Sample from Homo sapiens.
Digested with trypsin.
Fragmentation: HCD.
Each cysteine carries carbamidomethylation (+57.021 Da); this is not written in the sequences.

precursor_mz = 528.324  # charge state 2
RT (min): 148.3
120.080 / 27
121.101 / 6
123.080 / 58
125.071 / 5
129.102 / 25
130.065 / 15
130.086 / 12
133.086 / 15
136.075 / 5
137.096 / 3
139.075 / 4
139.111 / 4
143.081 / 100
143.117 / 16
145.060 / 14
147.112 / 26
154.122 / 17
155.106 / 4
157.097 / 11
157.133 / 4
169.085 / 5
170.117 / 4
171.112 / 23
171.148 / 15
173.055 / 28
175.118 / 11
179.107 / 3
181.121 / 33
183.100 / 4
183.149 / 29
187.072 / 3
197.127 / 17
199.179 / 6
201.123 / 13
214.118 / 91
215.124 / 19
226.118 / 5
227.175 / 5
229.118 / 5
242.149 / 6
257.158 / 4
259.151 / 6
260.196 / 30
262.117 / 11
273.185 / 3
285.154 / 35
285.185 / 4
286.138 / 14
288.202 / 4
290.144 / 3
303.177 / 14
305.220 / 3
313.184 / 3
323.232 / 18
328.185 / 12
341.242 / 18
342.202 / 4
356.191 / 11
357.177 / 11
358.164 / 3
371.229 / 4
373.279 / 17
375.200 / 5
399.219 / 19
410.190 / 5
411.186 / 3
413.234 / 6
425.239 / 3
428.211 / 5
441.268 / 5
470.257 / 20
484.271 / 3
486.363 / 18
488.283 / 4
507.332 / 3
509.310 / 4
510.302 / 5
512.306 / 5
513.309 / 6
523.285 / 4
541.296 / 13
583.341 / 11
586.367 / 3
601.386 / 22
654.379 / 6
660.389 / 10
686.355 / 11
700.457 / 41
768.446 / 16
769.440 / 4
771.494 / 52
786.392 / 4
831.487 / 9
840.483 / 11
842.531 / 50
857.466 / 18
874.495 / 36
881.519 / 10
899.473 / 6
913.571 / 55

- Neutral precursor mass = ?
  1054.633 Da, i.e. (m/z − 1.00728) × 2.

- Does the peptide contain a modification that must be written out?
  Reportable modification: yes; carbamylation on the N-terminus.

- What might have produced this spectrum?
  (carb)-VAAAVDLIIK
Confidence: 99%
Could also be: none in contention

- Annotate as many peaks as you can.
  143.081 b_1, 214.118 b_2, 913.571 y_9, 771.494 y_7, 842.531 y_8, 700.457 y_6, 285.154 b_3, 260.196 y_2, 147.112 y_1, 129.102 y_1-H2O, 601.386 y_5, 399.219 internal-AVDL, 486.363 y_4, 373.279 y_3, 286.138 internal-AVD, 328.185 internal-VDL, 130.086 y_1-NH3, 357.177 internal-AAVD, 356.191 b_4, 242.149 internal-AAV, 441.268 internal-VDLI, 342.202 internal-DLI, 257.158 a_3, 313.184 internal-AAAV

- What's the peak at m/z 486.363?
  It is y_4 at m/z 486.363: the last 4 residues (LIIK), charge 1+.